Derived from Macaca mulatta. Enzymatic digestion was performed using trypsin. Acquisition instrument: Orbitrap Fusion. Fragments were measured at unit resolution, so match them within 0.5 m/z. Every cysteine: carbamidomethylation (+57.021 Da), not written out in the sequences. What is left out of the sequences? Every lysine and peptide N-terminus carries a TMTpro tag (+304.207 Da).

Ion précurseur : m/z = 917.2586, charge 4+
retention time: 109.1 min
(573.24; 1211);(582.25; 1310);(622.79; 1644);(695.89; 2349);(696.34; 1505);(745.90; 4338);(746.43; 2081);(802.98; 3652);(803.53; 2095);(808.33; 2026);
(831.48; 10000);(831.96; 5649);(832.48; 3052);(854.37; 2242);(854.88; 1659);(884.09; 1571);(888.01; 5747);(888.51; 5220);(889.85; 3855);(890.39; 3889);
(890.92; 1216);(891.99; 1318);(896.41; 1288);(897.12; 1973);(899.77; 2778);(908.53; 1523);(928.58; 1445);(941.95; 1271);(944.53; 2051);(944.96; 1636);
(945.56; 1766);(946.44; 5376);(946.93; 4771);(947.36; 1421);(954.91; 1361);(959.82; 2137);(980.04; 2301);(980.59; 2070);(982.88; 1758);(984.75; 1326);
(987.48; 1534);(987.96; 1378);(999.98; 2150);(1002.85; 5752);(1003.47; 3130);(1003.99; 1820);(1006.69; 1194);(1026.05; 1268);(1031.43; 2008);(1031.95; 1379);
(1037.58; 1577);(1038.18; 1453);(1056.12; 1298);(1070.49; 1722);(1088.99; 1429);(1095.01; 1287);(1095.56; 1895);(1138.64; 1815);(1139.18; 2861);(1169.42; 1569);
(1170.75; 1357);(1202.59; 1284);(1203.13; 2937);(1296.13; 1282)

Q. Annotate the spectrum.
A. {"745.90": "y10++", "802.98": "y11++", "831.48": "y12++", "888.01": "y13++", "944.53": "y14++", "980.04": "y15++", "1037.58": "y16++", "1138.64": "y18++", "1202.59": "y19++", "808.33": "b4", "695.89": "b9++", "854.37": "b12++", "890.39": "b13++", "946.44": "b14++", "1002.85": "b15++", "1031.43": "b16++"}

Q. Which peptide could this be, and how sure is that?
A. ENFLHMSVQSDDALLGNPVNFTVILKR
Certainty: confident

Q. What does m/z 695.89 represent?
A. The peak at m/z 695.89 is assigned to b9++, which represents the first 9 residues (ENFLHMSVQ), charge 2+.

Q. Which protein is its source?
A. Protein-glutamine gamma-glutamyltransferase 4 (TGM4, A0A5F8AHV0), residues 470 to 496; the same sequence is also encoded elsewhere (other genes: 1).